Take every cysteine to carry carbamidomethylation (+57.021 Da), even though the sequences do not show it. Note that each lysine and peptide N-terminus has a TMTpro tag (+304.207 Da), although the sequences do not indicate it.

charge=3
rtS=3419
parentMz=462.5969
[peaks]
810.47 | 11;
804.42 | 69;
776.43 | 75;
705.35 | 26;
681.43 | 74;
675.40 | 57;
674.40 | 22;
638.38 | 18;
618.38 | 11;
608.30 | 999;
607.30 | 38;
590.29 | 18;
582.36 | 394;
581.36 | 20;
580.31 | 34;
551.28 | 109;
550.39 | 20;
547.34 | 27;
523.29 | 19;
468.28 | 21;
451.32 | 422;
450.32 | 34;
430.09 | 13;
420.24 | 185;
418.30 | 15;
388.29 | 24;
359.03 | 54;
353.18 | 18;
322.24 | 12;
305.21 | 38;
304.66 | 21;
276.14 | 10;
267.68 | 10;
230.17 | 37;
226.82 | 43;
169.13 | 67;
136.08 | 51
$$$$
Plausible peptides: {"DMGPVMK": 0.99}
Modified residues: only the fixed ones
Elemental formula: C48[13C]14H106N10[15N]4O16S2
Calculated monoisotopic mass: 1384.7704 Da
Precursor mass error: -1.1 ppm
Species: Bdellovibrio bacteriovorus
Precursor neutral mass: 1384.769 Da
Interpreted peaks: 608.30 is b3+, 451.32 is y1+, 582.36 is y2+, 420.24 is b1+, 551.28 is b2+, 776.43 is a5+, 681.43 is y3+, 804.42 is b5+, 305.21 is cleaved tag, 580.31 is a3+, 705.35 is b4+, 523.29 is a2+, 590.29 is b3-H2O+

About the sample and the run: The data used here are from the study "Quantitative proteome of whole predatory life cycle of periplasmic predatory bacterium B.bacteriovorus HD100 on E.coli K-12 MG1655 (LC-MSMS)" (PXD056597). Source species: Bdellovibrio bacteriovorus HD100. Recorded for this sample: strain: HD100 and K-12 MG1655; material: cell pellet; genotype: wild type; medium: Ca/HEPES buffer. The proteins underwent trypsin digestion. The instrument used was Orbitrap Fusion Lumos.